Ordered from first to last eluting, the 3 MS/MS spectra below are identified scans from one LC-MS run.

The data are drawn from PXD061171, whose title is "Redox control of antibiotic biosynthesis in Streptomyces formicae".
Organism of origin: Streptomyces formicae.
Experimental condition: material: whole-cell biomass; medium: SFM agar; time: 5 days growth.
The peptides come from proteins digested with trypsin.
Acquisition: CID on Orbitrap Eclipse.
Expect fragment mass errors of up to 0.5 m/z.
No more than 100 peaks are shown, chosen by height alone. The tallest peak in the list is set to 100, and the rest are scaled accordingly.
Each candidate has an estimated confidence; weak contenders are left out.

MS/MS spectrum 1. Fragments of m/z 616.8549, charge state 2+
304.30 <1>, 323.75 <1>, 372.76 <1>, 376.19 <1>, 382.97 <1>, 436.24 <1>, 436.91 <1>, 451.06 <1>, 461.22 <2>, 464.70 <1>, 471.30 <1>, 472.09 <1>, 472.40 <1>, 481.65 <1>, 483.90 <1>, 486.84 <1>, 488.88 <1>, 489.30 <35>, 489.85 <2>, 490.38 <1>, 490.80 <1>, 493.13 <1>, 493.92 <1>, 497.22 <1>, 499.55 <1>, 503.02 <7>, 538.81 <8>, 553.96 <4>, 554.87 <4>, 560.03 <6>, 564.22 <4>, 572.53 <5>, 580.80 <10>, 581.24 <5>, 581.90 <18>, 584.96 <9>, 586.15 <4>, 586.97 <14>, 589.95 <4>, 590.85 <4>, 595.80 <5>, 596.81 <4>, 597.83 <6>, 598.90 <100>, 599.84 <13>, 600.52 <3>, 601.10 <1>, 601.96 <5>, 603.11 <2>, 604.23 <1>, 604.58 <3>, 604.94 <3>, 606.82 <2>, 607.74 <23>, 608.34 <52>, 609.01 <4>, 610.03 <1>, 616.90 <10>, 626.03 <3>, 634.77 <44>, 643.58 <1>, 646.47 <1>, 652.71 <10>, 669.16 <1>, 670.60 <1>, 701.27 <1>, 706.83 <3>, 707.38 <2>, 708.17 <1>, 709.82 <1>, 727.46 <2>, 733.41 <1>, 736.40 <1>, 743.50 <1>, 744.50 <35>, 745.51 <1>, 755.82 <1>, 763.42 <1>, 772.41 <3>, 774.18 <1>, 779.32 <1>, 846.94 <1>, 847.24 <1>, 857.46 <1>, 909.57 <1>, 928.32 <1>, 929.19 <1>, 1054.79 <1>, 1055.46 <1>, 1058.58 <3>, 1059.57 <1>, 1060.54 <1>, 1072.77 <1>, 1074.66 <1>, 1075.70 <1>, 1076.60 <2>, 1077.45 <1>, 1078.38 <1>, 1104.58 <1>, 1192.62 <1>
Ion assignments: y_4+ at 489.30, y_7+ at 772.41, b_1+ at 461.22, b_4+ at 744.50, b_7+ at 1058.58, b_4-NH3+ at 727.46, precursor-H2O++ at 608.34, b_4+ 13C at 745.51, b_7+ 13C at 1059.57
Hits:
1) [TMTpro]-RAPDLSNR (confidence 98%)

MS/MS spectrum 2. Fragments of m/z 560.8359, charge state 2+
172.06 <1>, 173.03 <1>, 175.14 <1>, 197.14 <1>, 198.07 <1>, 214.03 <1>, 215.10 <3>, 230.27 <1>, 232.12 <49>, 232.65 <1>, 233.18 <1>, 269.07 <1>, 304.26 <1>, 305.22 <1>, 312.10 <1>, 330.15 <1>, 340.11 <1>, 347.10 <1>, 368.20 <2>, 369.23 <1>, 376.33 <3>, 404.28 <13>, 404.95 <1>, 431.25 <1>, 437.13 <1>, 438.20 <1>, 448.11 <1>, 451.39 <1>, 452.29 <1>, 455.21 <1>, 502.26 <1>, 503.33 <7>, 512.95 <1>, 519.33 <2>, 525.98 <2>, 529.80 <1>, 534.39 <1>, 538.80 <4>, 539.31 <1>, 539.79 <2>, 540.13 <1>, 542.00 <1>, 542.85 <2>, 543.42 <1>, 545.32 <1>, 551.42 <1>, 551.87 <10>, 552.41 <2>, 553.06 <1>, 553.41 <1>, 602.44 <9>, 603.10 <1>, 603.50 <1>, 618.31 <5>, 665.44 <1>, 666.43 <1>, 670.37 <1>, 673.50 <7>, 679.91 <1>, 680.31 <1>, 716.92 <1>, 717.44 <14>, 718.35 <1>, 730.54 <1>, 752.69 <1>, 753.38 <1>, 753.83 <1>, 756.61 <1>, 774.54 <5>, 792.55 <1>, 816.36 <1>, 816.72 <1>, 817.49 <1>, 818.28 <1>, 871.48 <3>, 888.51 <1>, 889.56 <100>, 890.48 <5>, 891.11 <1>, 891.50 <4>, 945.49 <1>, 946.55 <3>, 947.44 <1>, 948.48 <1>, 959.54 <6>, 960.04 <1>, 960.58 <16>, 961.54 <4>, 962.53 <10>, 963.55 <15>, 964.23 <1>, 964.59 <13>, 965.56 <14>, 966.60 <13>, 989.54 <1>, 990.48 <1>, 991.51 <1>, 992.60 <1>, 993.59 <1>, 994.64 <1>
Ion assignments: y_2+ at 232.12, y_6+ at 618.31, y_7+ at 717.44, b_1+ at 404.28, b_2+ at 503.33, b_3+ at 602.44, b_4+ at 673.50, b_5+ at 774.54, b_6+ at 889.56, b_7+ at 946.55, y_2-NH3+ at 215.10, b_6-H2O+ at 871.48, a_1+ at 376.33, precursor-H2O++ at 551.87, y_7+ 13C at 718.35, b_6+ 13C at 890.48, b_7+ 13C at 947.44
Hits:
1) [TMTpro]-VVVATDGR (confidence 99%)

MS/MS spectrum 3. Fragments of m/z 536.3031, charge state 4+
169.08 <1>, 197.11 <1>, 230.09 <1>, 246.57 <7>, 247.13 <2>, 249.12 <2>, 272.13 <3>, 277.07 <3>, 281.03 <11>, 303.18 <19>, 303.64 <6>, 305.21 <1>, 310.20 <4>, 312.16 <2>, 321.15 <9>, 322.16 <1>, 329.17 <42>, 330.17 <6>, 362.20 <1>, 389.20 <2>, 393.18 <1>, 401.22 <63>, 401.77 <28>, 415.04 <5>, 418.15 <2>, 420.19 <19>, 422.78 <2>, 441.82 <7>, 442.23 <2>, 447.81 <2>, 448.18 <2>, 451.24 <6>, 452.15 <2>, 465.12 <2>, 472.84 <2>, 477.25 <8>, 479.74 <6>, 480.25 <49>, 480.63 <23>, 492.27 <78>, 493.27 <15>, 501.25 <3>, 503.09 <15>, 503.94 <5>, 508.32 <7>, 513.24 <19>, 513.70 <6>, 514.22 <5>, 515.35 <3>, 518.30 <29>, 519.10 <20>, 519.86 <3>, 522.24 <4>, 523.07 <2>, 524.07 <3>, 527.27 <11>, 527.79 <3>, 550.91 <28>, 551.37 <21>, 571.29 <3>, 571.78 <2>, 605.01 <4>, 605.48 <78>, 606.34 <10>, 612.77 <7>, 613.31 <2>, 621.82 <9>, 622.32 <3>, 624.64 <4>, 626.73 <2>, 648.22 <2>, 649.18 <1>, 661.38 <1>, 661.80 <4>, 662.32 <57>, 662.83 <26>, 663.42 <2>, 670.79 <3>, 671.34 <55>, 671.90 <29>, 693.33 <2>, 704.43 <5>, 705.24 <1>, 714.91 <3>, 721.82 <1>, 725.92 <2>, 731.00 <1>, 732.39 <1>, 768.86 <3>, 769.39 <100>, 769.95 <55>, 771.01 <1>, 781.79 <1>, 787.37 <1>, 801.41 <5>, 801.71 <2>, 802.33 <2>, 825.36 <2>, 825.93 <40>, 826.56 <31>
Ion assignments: y_2+ at 272.13, y_3+ at 329.17, y_4+ at 492.27, y_5+ at 605.48, y_5++ at 303.18, y_6+ at 704.43, y_7+ at 801.41, y_7++ at 401.22, y_9++ at 501.25, y_10++ at 550.91, y_14+++ at 527.27, b_1+ at 420.19, b_2+ at 477.25, b_9++ at 621.82, b_10++ at 671.34, b_12++ at 769.39, b_13++ at 825.93, b_10-H2O++ at 662.32, y_4+ 13C at 493.27, y_5+ 13C at 606.34, y_6+ 13C at 705.24
Hits:
1) [TMTpro]-DGSEIHVVTVPVLYGPR (confidence 98%)